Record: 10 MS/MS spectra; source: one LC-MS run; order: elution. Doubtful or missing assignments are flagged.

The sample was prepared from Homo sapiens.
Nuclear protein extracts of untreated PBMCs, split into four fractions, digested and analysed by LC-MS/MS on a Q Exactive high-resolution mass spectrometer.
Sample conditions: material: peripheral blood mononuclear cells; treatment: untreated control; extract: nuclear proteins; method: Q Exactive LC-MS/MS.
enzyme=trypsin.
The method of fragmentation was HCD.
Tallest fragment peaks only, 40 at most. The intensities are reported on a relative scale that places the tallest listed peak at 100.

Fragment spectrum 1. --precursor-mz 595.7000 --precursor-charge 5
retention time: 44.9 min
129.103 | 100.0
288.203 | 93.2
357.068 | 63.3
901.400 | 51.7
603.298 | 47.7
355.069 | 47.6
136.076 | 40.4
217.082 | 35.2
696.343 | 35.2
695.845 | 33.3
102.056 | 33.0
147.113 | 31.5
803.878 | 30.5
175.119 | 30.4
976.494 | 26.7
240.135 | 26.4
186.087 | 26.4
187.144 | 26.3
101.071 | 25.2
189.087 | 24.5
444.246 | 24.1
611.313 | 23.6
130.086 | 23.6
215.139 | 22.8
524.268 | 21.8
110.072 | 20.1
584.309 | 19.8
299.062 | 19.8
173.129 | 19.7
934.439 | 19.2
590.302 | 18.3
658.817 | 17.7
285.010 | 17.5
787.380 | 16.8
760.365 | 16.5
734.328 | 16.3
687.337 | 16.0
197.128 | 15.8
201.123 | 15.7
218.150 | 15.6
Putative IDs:
1) LTVENSPKQEAGISEGQGTAGEEEEKKK selected as M+1 | 0.90
Bond coverage: 8 of 27
Peak assignments:
129.103 | 100.0 (y1-H2O)
288.203 | 93.2 (?)
357.068 | 63.3 (?)
901.400 | 51.7 (?)
603.298 | 47.7 (y11++)
355.069 | 47.6 (?)
136.076 | 40.4 (?)
217.082 | 35.2 (?)
696.343 | 35.2 (y13++ 13C)
695.845 | 33.3 (y13++)
102.056 | 33.0 (imm. E)
147.113 | 31.5 (y1)
803.878 | 30.5 (y15++)
175.119 | 30.4 (?)
976.494 | 26.7 (y8)
240.135 | 26.4 (?)
186.087 | 26.4 (?)
187.144 | 26.3 (a2)
101.071 | 25.2 (imm. Q)
189.087 | 24.5 (?)
444.246 | 24.1 (?)
611.313 | 23.6 (PKQEAG internal)
130.086 | 23.6 (y1-NH3)
215.139 | 22.8 (b2)
524.268 | 21.8 (y9++)
110.072 | 20.1 (?)
584.309 | 19.8 (?)
299.062 | 19.8 (?)
173.129 | 19.7 (?)
934.439 | 19.2 (?)
590.302 | 18.3 (b11-H2O++)
658.817 | 17.7 (y12-NH3++)
285.010 | 17.5 (?)
787.380 | 16.8 (?)
760.365 | 16.5 (y14++)
734.328 | 16.3 (?)
687.337 | 16.0 (y13-NH3++)
197.128 | 15.8 (b2-H2O)
201.123 | 15.7 (?)
218.150 | 15.6 (?)

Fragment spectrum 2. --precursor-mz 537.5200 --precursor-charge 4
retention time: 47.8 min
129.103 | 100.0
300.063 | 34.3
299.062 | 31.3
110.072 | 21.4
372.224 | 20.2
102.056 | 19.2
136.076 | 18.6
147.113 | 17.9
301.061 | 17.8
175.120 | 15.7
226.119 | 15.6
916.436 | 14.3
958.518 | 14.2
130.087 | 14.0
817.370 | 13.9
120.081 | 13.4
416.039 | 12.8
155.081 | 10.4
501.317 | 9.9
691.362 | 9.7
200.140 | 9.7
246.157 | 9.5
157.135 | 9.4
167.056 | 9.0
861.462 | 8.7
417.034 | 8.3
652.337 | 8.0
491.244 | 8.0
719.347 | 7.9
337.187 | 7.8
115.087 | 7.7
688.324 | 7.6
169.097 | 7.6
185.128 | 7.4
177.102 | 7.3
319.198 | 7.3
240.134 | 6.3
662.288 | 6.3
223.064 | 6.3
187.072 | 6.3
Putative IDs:
1) TKTENSGEALAKVEDSNPQK selected as M+1 | 0.65
2) TKTEN(+0.98)SGEALAKVEDSNPQK | 0.20
Either deamidation, or the instrument picked a heavier isotope.
Peak assignments, taking the likeliest candidate:
129.103 | 100.0 (y1-H2O)
300.063 | 34.3 (?)
299.062 | 31.3 (?)
110.072 | 21.4 (?)
372.224 | 20.2 (y3)
102.056 | 19.2 (imm. E)
136.076 | 18.6 (?)
147.113 | 17.9 (y1)
301.061 | 17.8 (?)
175.120 | 15.7 (?)
226.119 | 15.6 (?)
916.436 | 14.3 (y8)
958.518 | 14.2 (?)
130.087 | 14.0 (y1-NH3)
817.370 | 13.9 (y7)
120.081 | 13.4 (?)
416.039 | 12.8 (?)
155.081 | 10.4 (?)
501.317 | 9.9 (?)
691.362 | 9.7 (?)
200.140 | 9.7 (?)
246.157 | 9.5 (?)
157.135 | 9.4 (?)
167.056 | 9.0 (?)
861.462 | 8.7 (?)
417.034 | 8.3 (?)
652.337 | 8.0 (?)
491.244 | 8.0 (?)
719.347 | 7.9 (?)
337.187 | 7.8 (?)
115.087 | 7.7 (?)
688.324 | 7.6 (y6)
169.097 | 7.6 (?)
185.128 | 7.4 (?)
177.102 | 7.3 (?)
319.198 | 7.3 (?)
240.134 | 6.3 (?)
662.288 | 6.3 (?)
223.064 | 6.3 (?)
187.072 | 6.3 (?)

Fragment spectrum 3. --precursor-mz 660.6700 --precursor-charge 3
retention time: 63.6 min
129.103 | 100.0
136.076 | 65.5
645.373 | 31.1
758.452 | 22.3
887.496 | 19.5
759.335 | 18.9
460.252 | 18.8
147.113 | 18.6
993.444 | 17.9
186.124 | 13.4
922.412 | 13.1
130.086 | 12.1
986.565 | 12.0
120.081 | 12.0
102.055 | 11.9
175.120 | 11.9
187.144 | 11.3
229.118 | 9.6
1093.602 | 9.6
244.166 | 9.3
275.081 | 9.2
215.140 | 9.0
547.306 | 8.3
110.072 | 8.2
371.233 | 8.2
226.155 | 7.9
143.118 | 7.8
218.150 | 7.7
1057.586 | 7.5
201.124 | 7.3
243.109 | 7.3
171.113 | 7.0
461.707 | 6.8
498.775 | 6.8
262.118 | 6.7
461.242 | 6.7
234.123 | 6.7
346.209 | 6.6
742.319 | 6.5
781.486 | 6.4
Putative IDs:
1) KLENC(+57.02)NYAVELGKNQAK selected as M+1 | 0.90
Bond coverage: 10 of 16
Peak assignments:
129.103 | 100.0 (y1-H2O)
136.076 | 65.5 (imm. Y)
645.373 | 31.1 (y6)
758.452 | 22.3 (y7)
887.496 | 19.5 (y8)
759.335 | 18.9 (?)
460.252 | 18.8 (y4)
147.113 | 18.6 (y1)
993.444 | 17.9 (b8)
186.124 | 13.4 (GK internal)
922.412 | 13.1 (b7)
130.086 | 12.1 (y1-NH3)
986.565 | 12.0 (y9)
120.081 | 12.0 (?)
102.055 | 11.9 (imm. E)
175.120 | 11.9 (?)
187.144 | 11.3 (?)
229.118 | 9.6 (VE internal)
1093.602 | 9.6 (?)
244.166 | 9.3 (?)
275.081 | 9.2 (NC(+57.02) internal)
215.140 | 9.0 (?)
547.306 | 8.3 (?)
110.072 | 8.2 (?)
371.233 | 8.2 (b3)
226.155 | 7.9 (?)
143.118 | 7.8 (AV-CO internal)
218.150 | 7.7 (y2)
1057.586 | 7.5 (?)
201.124 | 7.3 (y2-NH3)
243.109 | 7.3 (NQ internal)
171.113 | 7.0 (AV internal)
461.707 | 6.8 (b7++)
498.775 | 6.8 (?)
262.118 | 6.7 (?)
461.242 | 6.7 (?)
234.123 | 6.7 (?)
346.209 | 6.6 (y3)
742.319 | 6.5 (b6-NH3)
781.486 | 6.4 (?)

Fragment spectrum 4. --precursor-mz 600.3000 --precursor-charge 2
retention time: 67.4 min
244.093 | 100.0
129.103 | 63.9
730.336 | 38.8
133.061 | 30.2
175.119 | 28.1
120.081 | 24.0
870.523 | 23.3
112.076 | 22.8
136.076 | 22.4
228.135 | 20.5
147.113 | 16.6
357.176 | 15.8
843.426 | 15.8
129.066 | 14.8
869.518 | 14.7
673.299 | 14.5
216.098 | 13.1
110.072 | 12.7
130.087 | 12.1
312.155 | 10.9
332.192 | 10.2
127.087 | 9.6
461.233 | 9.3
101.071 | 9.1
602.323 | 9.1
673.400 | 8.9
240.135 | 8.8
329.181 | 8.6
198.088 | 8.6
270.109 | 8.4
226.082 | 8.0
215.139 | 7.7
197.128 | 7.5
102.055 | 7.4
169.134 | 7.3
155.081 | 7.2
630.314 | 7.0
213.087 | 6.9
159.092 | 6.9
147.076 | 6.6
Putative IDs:
1) N(+0.98)QLLGPDENAK | 0.60
2) NQ(+0.98)LLGPDENAK | 0.35
Too few site-determining ions to place the modification firmly.
Peak assignments, taking the likeliest candidate:
244.093 | 100.0 (b2)
129.103 | 63.9 (y1-H2O)
730.336 | 38.8 (y7)
133.061 | 30.2 (?)
175.119 | 28.1 (?)
120.081 | 24.0 (?)
870.523 | 23.3 (?)
112.076 | 22.8 (?)
136.076 | 22.4 (?)
228.135 | 20.5 (?)
147.113 | 16.6 (y1)
357.176 | 15.8 (b3)
843.426 | 15.8 (y8)
129.066 | 14.8 (?)
869.518 | 14.7 (?)
673.299 | 14.5 (?)
216.098 | 13.1 (a2)
110.072 | 12.7 (?)
130.087 | 12.1 (y1-NH3)
312.155 | 10.9 (?)
332.192 | 10.2 (y3)
127.087 | 9.6 (?)
461.233 | 9.3 (y4)
101.071 | 9.1 (imm. Q)
602.323 | 9.1 (?)
673.400 | 8.9 (?)
240.135 | 8.8 (?)
329.181 | 8.6 (a3)
198.088 | 8.6 (?)
270.109 | 8.4 (GPD internal)
226.082 | 8.0 (b2-H2O)
215.139 | 7.7 (?)
197.128 | 7.5 (?)
102.055 | 7.4 (imm. E)
169.134 | 7.3 (?)
155.081 | 7.2 (?)
630.314 | 7.0 (?)
213.087 | 6.9 (?)
159.092 | 6.9 (?)
147.076 | 6.6 (?)

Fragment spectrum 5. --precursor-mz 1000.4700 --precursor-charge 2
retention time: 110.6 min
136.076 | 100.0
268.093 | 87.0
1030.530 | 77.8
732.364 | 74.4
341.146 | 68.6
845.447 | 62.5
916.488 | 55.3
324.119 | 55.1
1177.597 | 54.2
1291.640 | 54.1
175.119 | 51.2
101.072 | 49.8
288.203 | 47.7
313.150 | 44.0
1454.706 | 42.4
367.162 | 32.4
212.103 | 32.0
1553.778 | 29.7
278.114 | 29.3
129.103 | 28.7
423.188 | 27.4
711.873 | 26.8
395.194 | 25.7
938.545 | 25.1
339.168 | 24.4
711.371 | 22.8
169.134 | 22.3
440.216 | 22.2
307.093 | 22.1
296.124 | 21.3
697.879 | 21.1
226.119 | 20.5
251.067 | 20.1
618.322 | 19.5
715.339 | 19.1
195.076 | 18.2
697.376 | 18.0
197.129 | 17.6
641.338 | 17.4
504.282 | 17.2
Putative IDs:
1) (+42.01)-M(+15.99)QEVYNFNAINNSEIR | 0.90
Bond coverage: 12 of 15
Peak assignments:
136.076 | 100.0 (imm. Y)
268.093 | 87.0 (?)
1030.530 | 77.8 (y9)
732.364 | 74.4 (y6)
341.146 | 68.6 (?)
845.447 | 62.5 (y7)
916.488 | 55.3 (y8)
324.119 | 55.1 (?)
1177.597 | 54.2 (y10)
1291.640 | 54.1 (y11)
175.119 | 51.2 (y1)
101.072 | 49.8 (imm. Q)
288.203 | 47.7 (y2)
313.150 | 44.0 (?)
1454.706 | 42.4 (y12)
367.162 | 32.4 (?)
212.103 | 32.0 (?)
1553.778 | 29.7 (y13)
278.114 | 29.3 (YN internal)
129.103 | 28.7 (?)
423.188 | 27.4 (?)
711.873 | 26.8 (?)
395.194 | 25.7 (?)
938.545 | 25.1 (?)
339.168 | 24.4 (?)
711.371 | 22.8 (?)
169.134 | 22.3 (?)
440.216 | 22.2 (?)
307.093 | 22.1 (?)
296.124 | 21.3 (?)
697.879 | 21.1 (?)
226.119 | 20.5 (?)
251.067 | 20.1 (?)
618.322 | 19.5 (y5)
715.339 | 19.1 (y6-NH3)
195.076 | 18.2 (?)
697.376 | 18.0 (?)
197.129 | 17.6 (?)
641.338 | 17.4 (?)
504.282 | 17.2 (y4)

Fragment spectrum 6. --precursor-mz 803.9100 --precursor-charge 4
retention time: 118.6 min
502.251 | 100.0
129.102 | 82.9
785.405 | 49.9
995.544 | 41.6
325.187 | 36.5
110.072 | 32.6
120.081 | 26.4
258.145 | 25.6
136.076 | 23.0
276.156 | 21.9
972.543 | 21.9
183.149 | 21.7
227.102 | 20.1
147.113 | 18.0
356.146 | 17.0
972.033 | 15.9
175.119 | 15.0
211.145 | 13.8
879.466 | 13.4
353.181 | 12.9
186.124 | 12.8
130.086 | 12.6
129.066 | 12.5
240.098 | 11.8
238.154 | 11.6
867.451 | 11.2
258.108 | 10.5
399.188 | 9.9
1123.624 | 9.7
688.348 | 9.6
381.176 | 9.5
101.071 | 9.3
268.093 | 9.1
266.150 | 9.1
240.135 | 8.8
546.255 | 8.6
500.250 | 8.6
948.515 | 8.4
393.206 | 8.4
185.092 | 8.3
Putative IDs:
1) (+42.01)-M(+15.99)SSTIFSTGGKDPLSANHSLKPLPSVPEEK | 0.90
Bond coverage: 7 of 29
Peak assignments:
502.251 | 100.0 (y4)
129.102 | 82.9 (y1-H2O)
785.405 | 49.9 (y7)
995.544 | 41.6 (y9)
325.187 | 36.5 (?)
110.072 | 32.6 (imm. H)
120.081 | 26.4 (imm. F)
258.145 | 25.6 (y2-H2O)
136.076 | 23.0 (?)
276.156 | 21.9 (y2)
972.543 | 21.9 (y18++ 13C)
183.149 | 21.7 (PL-CO internal)
227.102 | 20.1 (PE internal)
147.113 | 18.0 (y1)
356.146 | 17.0 (PEE internal)
972.033 | 15.9 (y18++)
175.119 | 15.0 (?)
211.145 | 13.8 (PL internal)
879.466 | 13.4 (?)
353.181 | 12.9 (?)
186.124 | 12.8 (GK internal)
130.086 | 12.6 (y1-NH3)
129.066 | 12.5 (?)
240.098 | 11.8 (?)
238.154 | 11.6 (?)
867.451 | 11.2 (?)
258.108 | 10.5 (?)
399.188 | 9.9 (?)
1123.624 | 9.7 (?)
688.348 | 9.6 (y6)
381.176 | 9.5 (?)
101.071 | 9.3 (?)
268.093 | 9.1 (?)
266.150 | 9.1 (?)
240.135 | 8.8 (?)
546.255 | 8.6 (?)
500.250 | 8.6 (?)
948.515 | 8.4 (?)
393.206 | 8.4 (y7++)
185.092 | 8.3 (PS internal)

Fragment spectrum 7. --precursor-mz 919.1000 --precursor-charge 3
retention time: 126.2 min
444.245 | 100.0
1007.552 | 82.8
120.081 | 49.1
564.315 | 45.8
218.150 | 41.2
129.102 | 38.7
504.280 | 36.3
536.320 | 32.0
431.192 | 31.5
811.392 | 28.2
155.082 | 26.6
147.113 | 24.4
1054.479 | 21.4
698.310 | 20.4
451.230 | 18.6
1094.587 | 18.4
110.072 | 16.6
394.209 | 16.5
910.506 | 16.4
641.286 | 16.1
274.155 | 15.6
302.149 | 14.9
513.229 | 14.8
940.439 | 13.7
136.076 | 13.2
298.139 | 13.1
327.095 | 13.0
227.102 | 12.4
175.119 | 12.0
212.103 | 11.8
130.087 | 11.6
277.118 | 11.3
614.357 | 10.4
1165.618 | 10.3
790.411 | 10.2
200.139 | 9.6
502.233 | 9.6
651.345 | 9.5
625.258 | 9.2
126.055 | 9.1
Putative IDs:
1) (+42.01)-M(+15.99)DSNIQGIENPGFEASPPAQGIPEAK | 0.90
Bond coverage: 8 of 25
Peak assignments:
444.245 | 100.0 (y4)
1007.552 | 82.8 (y10)
120.081 | 49.1 (imm. F)
564.315 | 45.8 (PPAQGI internal)
218.150 | 41.2 (y2)
129.102 | 38.7 (y1-H2O)
504.280 | 36.3 (y10++)
536.320 | 32.0 (?)
431.192 | 31.5 (PGFE internal)
811.392 | 28.2 (?)
155.082 | 26.6 (PG internal)
147.113 | 24.4 (y1)
1054.479 | 21.4 (?)
698.310 | 20.4 (?)
451.230 | 18.6 (PPAQG internal)
1094.587 | 18.4 (y11)
110.072 | 16.6 (?)
394.209 | 16.5 (PPAQ internal)
910.506 | 16.4 (y9)
641.286 | 16.1 (?)
274.155 | 15.6 (?)
302.149 | 14.9 (PGF internal)
513.229 | 14.8 (?)
940.439 | 13.7 (?)
136.076 | 13.2 (?)
298.139 | 13.1 (PEA internal)
327.095 | 13.0 (?)
227.102 | 12.4 (PE internal)
175.119 | 12.0 (?)
212.103 | 11.8 (NP internal)
130.087 | 11.6 (y1-NH3)
277.118 | 11.3 (FE internal)
614.357 | 10.4 (y6)
1165.618 | 10.3 (y12)
790.411 | 10.2 (?)
200.139 | 9.6 (y2-H2O)
502.233 | 9.6 (PGFEA internal)
651.345 | 9.5 (?)
625.258 | 9.2 (?)
126.055 | 9.1 (?)

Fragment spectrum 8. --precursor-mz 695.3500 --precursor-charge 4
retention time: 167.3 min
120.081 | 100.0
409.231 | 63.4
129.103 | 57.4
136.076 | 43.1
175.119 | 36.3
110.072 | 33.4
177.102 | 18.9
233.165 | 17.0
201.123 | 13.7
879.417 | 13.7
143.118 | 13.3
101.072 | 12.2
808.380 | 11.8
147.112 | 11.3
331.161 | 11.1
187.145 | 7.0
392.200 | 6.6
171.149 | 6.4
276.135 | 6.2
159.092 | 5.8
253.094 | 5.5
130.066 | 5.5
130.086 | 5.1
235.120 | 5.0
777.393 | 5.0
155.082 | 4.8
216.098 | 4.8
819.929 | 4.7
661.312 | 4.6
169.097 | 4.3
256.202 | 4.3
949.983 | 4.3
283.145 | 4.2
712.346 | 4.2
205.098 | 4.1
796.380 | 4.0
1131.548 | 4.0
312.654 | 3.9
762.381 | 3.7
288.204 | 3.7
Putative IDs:
1) KFLQ(+0.98)TQDDRPFFLYVAFHDPHR | 0.20
2) KFLQTQ(+0.98)DDRPFFLYVAFHDPHR | 0.20
3) KFLQTQDDRPFFLYVAFHDPHR selected as M+1 | 0.15
Peak assignments, taking the likeliest candidate:
120.081 | 100.0 (imm. F)
409.231 | 63.4 (y3)
129.103 | 57.4 (?)
136.076 | 43.1 (imm. Y)
175.119 | 36.3 (y1)
110.072 | 33.4 (imm. H)
177.102 | 18.9 (?)
233.165 | 17.0 (?)
201.123 | 13.7 (?)
879.417 | 13.7 (y7)
143.118 | 13.3 (?)
101.072 | 12.2 (imm. Q)
808.380 | 11.8 (y6)
147.112 | 11.3 (?)
331.161 | 11.1 (y5++)
187.145 | 7.0 (?)
392.200 | 6.6 (y3-NH3)
171.149 | 6.4 (?)
276.135 | 6.2 (?)
159.092 | 5.8 (?)
253.094 | 5.5 (HD internal)
130.066 | 5.5 (?)
130.086 | 5.1 (?)
235.120 | 5.0 (?)
777.393 | 5.0 (?)
155.082 | 4.8 (?)
216.098 | 4.8 (?)
819.929 | 4.7 (?)
661.312 | 4.6 (y5)
169.097 | 4.3 (?)
256.202 | 4.3 (?)
949.983 | 4.3 (y15-H2O++)
283.145 | 4.2 (?)
712.346 | 4.2 (?)
205.098 | 4.1 (?)
796.380 | 4.0 (?)
1131.548 | 4.0 (?)
312.654 | 3.9 (?)
762.381 | 3.7 (?)
288.204 | 3.7 (?)

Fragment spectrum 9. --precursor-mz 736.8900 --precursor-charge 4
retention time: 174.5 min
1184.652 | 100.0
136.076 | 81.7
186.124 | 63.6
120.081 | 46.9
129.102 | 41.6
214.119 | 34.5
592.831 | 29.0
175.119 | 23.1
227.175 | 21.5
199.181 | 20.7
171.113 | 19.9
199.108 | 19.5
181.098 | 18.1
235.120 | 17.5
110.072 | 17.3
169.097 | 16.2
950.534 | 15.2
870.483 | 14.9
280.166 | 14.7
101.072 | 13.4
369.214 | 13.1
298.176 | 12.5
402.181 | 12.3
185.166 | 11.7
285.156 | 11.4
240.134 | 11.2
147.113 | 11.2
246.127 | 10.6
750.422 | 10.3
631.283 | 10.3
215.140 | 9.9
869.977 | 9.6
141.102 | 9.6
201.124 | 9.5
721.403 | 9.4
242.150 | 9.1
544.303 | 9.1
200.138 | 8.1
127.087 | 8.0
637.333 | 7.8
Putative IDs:
1) NVASVC(+57.02)LQ(+0.98)IGYPTVASVPHSIINGYKR | 0.60
2) NVASVC(+57.02)LQIGYPTVASVPHSIINGYKR selected as M+1 | 0.30
Either deamidation, or the instrument picked a heavier isotope.
Peak assignments, taking the likeliest candidate:
1184.652 | 100.0 (y10)
136.076 | 81.7 (imm. Y)
186.124 | 63.6 (a2)
120.081 | 46.9 (?)
129.102 | 41.6 (?)
214.119 | 34.5 (b2)
592.831 | 29.0 (y10++)
175.119 | 23.1 (y1)
227.175 | 21.5 (II internal)
199.181 | 20.7 (II-CO internal)
171.113 | 19.9 (VA internal)
199.108 | 19.5 (PT internal)
181.098 | 18.1 (PT-H2O internal)
235.120 | 17.5 (PH internal)
110.072 | 17.3 (imm. H)
169.097 | 16.2 (?)
950.534 | 15.2 (y8)
870.483 | 14.9 (y16++ 13C)
280.166 | 14.7 (PTV-H2O internal)
101.072 | 13.4 (?)
369.214 | 13.1 (PTVA internal)
298.176 | 12.5 (PTV internal)
402.181 | 12.3 (?)
185.166 | 11.7 (?)
285.156 | 11.4 (b3)
240.134 | 11.2 (?)
147.113 | 11.2 (?)
246.127 | 10.6 (?)
750.422 | 10.3 (y6)
631.283 | 10.3 (b6)
215.140 | 9.9 (?)
869.977 | 9.6 (y16++)
141.102 | 9.6 (?)
201.124 | 9.5 (TV internal)
721.403 | 9.4 (y13++)
242.150 | 9.1 (?)
544.303 | 9.1 (y9++)
200.138 | 8.1 (?)
127.087 | 8.0 (?)
637.333 | 7.8 (y5)

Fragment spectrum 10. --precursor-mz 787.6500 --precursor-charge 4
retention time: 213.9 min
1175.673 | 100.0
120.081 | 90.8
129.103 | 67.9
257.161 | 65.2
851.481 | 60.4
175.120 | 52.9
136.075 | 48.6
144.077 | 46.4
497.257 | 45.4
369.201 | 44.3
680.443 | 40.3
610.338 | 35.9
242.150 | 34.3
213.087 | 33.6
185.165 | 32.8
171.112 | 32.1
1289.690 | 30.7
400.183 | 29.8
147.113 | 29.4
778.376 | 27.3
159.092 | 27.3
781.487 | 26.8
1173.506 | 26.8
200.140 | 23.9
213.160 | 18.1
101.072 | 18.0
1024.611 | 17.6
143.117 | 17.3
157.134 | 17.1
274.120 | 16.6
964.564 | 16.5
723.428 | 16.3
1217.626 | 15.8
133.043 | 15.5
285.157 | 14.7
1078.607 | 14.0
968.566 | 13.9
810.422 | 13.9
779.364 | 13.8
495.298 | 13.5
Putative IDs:
1) LVNSVAGC(+57.02)ADDALAGLVAC(+57.02)NPNLQLLQGHR selected as M+1 | 0.85
Bond coverage: 13 of 29
Peak assignments:
1175.673 | 100.0 (y10)
120.081 | 90.8 (?)
129.103 | 67.9 (?)
257.161 | 65.2 (?)
851.481 | 60.4 (y7)
175.120 | 52.9 (y1)
136.075 | 48.6 (?)
144.077 | 46.4 (?)
497.257 | 45.4 (y4)
369.201 | 44.3 (y3)
680.443 | 40.3 (?)
610.338 | 35.9 (y5)
242.150 | 34.3 (LAG internal)
213.087 | 33.6 (?)
185.165 | 32.8 (a2)
171.112 | 32.1 (?)
1289.690 | 30.7 (y11)
400.183 | 29.8 (?)
147.113 | 29.4 (?)
778.376 | 27.3 (?)
159.092 | 27.3 (?)
781.487 | 26.8 (?)
1173.506 | 26.8 (b12)
200.140 | 23.9 (?)
213.160 | 18.1 (b2)
101.072 | 18.0 (imm. Q)
1024.611 | 17.6 (?)
143.117 | 17.3 (?)
157.134 | 17.1 (?)
274.120 | 16.6 (?)
964.564 | 16.5 (y8)
723.428 | 16.3 (y6)
1217.626 | 15.8 (?)
133.043 | 15.5 (imm. C(cam))
285.157 | 14.7 (?)
1078.607 | 14.0 (y9)
968.566 | 13.9 (?)
810.422 | 13.9 (y14++)
779.364 | 13.8 (?)
495.298 | 13.5 (b5-H2O)